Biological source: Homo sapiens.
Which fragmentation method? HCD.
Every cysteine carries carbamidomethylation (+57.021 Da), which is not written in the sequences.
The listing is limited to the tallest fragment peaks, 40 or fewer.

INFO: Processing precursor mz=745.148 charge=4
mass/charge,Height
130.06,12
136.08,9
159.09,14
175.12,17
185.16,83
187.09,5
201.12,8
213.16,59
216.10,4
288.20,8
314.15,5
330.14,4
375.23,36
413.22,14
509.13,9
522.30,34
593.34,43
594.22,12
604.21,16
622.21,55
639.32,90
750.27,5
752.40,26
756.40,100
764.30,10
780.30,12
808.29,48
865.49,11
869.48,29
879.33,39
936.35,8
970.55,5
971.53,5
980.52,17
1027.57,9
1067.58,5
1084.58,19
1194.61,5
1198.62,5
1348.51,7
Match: IVISMPQDFRPVSSIIDVDILPETHR, 90%
Formula: C133H217N35O40S
Backbone bonds with an ion: 8 of 25
Organism: Homo sapiens
Neutral mass: 2976.563 Da
Order not shown by the fragments: I1-V2, I3-I16, D17-V18, P22-E23, T24-H25
Identified fragments: y1 (175.12) | y3 (413.22) | y5 (639.32) | y6 (752.40) | y7 (865.49) | y8 (980.52) | y10 (1194.61) | b2 (213.16) | a2 (185.16)